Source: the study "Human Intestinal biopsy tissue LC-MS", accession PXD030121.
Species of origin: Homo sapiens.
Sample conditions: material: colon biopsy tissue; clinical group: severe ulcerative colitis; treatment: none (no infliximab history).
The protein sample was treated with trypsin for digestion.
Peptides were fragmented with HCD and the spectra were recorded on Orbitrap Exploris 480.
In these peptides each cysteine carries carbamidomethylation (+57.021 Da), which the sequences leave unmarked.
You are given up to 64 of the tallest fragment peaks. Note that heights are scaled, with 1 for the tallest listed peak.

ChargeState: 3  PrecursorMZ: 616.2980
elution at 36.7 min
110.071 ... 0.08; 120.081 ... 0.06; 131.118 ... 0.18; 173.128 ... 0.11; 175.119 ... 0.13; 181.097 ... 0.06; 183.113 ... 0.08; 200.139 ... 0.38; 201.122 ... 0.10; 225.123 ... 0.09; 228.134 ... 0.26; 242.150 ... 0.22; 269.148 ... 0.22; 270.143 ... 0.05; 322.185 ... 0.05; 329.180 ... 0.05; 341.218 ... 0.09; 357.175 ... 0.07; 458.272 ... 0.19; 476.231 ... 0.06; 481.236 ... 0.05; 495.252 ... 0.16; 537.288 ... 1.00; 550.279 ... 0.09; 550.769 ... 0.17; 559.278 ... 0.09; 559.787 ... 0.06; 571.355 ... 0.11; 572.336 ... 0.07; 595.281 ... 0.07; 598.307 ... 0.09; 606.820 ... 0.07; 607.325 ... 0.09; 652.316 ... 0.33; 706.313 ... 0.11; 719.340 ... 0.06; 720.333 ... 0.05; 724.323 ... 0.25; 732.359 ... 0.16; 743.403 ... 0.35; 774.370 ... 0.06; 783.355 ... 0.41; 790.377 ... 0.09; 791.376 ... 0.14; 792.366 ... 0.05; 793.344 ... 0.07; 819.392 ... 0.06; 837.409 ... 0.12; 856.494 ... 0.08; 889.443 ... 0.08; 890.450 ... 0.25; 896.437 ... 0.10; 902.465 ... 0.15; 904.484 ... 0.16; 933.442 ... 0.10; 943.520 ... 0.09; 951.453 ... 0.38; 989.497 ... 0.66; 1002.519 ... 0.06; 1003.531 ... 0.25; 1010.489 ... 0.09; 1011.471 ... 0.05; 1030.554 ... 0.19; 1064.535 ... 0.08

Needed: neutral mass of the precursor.
1845.872 Da, where the mass equals 3 times (m/z − 1.00728).

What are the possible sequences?
ETHLNELNIMDPQHR
Conf.: confident, 99%

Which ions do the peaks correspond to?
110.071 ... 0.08 [Imm-H]; 120.081 ... 0.06 [n/a]; 131.118 ... 0.18 [n/a]; 173.128 ... 0.11 [n/a]; 175.119 ... 0.13 [y1]; 181.097 ... 0.06 [n/a]; 183.113 ... 0.08 [n/a]; 200.139 ... 0.38 [n/a]; 201.122 ... 0.10 [n/a]; 225.123 ... 0.09 [n/a]; 228.134 ... 0.26 [n/a]; 242.150 ... 0.22 [n/a]; 269.148 ... 0.22 [y4++]; 270.143 ... 0.05 [n/a]; 322.185 ... 0.05 [n/a]; 329.180 ... 0.05 [n/a]; 341.218 ... 0.09 [internal LNI]; 357.175 ... 0.07 [internal LNE]; 458.272 ... 0.19 [n/a]; 476.231 ... 0.06 [b8++]; 481.236 ... 0.05 [b4]; 495.252 ... 0.16 [n/a]; 537.288 ... 1.00 [y4]; 550.279 ... 0.09 [n/a]; 550.769 ... 0.17 [n/a]; 559.278 ... 0.09 [n/a]; 559.787 ... 0.06 [n/a]; 571.355 ... 0.11 [n/a]; 572.336 ... 0.07 [n/a]; 595.281 ... 0.07 [b5]; 598.307 ... 0.09 [n/a]; 606.820 ... 0.07 [n/a]; 607.325 ... 0.09 [n/a]; 652.316 ... 0.33 [y5]; 706.313 ... 0.11 [b6-H2O]; 719.340 ... 0.06 [n/a]; 720.333 ... 0.05 [n/a]; 724.323 ... 0.25 [b6]; 732.359 ... 0.16 [n/a]; 743.403 ... 0.35 [n/a]; 774.370 ... 0.06 [n/a]; 783.355 ... 0.41 [y6]; 790.377 ... 0.09 [n/a]; 791.376 ... 0.14 [n/a]; 792.366 ... 0.05 [n/a]; 793.344 ... 0.07 [n/a]; 819.392 ... 0.06 [b7-H2O]; 837.409 ... 0.12 [b7]; 856.494 ... 0.08 [n/a]; 889.443 ... 0.08 [n/a]; 890.450 ... 0.25 [n/a]; 896.437 ... 0.10 [y7]; 902.465 ... 0.15 [n/a]; 904.484 ... 0.16 [n/a]; 933.442 ... 0.10 [b8-H2O]; 943.520 ... 0.09 [n/a]; 951.453 ... 0.38 [b8]; 989.497 ... 0.66 [n/a]; 1002.519 ... 0.06 [n/a]; 1003.531 ... 0.25 [n/a]; 1010.489 ... 0.09 [y8]; 1011.471 ... 0.05 [n/a]; 1030.554 ... 0.19 [n/a]; 1064.535 ... 0.08 [b9]

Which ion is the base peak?
The signal at m/z 537.288 corresponds to y4, namely the last 4 residues (PQHR), charge 1+.